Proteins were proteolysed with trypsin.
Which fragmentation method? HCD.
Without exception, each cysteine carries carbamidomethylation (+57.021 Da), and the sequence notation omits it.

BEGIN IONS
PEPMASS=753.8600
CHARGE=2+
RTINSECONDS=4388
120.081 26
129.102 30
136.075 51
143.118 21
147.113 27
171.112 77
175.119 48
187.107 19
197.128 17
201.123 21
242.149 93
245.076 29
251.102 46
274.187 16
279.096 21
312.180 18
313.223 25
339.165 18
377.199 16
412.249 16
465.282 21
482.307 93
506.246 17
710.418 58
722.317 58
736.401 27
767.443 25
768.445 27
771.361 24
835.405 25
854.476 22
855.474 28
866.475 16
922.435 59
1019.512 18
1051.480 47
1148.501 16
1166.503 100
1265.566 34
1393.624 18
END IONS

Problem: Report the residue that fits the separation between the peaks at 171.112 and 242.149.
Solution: The residue matching the gap of 71.037 is alanine (A), residue mass 71.037.

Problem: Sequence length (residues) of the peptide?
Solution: It contains 14 residues.

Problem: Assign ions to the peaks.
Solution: 147.113 y1 +K, 377.199 y3 +TQ(+0.98), 506.246 y4 +E, 722.317 y6 +SE, 835.405 y7 +L, 922.435 y8 +S, 1051.480 y9 +E, 1166.503 y10 +D, 1265.566 y11 +V, 1393.624 y13 +GA, 171.112 b2 +LG, 242.149 b3 +A, 129.102 y1-H2O, 1148.501 y10-H2O, 143.118 a2, 201.123 internal SL, 245.076 internal DE

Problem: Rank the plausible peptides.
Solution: LGAVDESLSEETQ(+0.98)K
Confidence in the match: 99%

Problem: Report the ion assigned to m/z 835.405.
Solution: m/z 835.405 corresponds to y7, i.e. the last 7 residues (LSEETQK), charge 1+.

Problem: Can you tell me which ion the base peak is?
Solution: The peak at m/z 1166.503 is assigned to y10, which represents the last 10 residues (DESLSEETQK), charge 1+.

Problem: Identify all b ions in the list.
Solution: b2 and b3.